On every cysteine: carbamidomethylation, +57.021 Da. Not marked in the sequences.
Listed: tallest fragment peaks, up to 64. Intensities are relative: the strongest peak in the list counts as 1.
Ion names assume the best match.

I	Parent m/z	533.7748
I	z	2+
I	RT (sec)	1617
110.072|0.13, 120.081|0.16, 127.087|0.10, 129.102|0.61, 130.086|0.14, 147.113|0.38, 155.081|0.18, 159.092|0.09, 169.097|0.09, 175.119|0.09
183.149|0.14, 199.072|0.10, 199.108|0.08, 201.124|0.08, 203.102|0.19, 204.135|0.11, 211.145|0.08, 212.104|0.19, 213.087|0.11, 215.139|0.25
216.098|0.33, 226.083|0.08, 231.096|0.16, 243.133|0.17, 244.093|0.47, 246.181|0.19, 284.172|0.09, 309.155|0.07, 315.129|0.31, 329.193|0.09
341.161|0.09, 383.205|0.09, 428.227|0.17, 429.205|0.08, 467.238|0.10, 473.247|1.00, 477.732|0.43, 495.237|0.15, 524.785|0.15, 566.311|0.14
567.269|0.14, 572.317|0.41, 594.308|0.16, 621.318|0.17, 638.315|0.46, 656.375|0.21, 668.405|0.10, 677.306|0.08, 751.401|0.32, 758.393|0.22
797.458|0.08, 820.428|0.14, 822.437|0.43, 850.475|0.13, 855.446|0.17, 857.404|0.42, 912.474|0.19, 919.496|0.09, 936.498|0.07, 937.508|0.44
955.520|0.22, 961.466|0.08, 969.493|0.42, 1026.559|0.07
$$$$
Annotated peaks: {"y1 +R": 175.119, "y3 +PG": 329.193, "y5 +GS": 473.247, "y6 +V": 572.317, "y7 +W": 758.393, "y8 +P": 855.446, "y8^2+": 428.227, "y9 +G": 912.474, "y10 +G": 969.493, "b2 +PG": 155.081, "b3 +G": 212.104, "b4 +P": 309.155, "b5 +W": 495.237, "b6 +V": 594.308, "a2": 127.087, "a5": 467.238, "a6": 566.311, "int(GPW)": 341.161, "int(PWV)": 383.205, "immonium W": 159.092}
Proposed peptides: {"PGGPWVGSPGR": 0.99}
Modified residues: none; Formula: C48H71N15O13; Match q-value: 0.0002; Taxon: Mus musculus

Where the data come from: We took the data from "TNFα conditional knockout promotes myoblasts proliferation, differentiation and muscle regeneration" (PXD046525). Derived from Mus musculus. The sample: material: primary myoblasts; genotype: floxed control (Tnf flox); time: 2 days differentiation; extract: cytoplasmic protein fraction. Digest: trypsin. The mass spectrometer used was Orbitrap Exploris 480, with HCD as the fragmentation method.